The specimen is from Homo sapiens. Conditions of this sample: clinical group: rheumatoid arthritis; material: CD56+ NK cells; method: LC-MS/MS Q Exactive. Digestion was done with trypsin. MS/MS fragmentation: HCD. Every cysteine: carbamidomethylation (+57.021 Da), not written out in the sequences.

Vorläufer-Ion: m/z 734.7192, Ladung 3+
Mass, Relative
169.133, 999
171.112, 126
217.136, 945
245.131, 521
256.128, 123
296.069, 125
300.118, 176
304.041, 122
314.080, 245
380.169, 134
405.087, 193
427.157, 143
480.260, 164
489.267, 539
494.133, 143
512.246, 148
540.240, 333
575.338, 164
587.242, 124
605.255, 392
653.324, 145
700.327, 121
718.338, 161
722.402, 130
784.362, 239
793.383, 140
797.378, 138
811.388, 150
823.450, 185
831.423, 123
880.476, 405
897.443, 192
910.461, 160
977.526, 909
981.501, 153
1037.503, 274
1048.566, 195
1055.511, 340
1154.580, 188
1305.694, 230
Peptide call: LMISDSHISAVAPGTFSDLIK [secure]
Formula: C98H160N24O31S | Bond coverage: 10 of 20 | From protein: Platelet glycoprotein V (GP5, P40197) | Location: 79-99 | Observed mass: 2201.136 Da
Peak assignments: int AV 171.112; a2 217.136; b2 245.131; int PGT 256.128; int SDSH 427.157; y9-H2O++ 480.260; y9++ 489.267; y5 575.338; int PGTFSD 605.255; y6 722.402; b7 784.362; y7 823.450; y8 880.476; b8 897.443; y9 977.526; b10-H2O 1037.503; y10 1048.566; b10 1055.511; b11 1154.580; y13 1305.694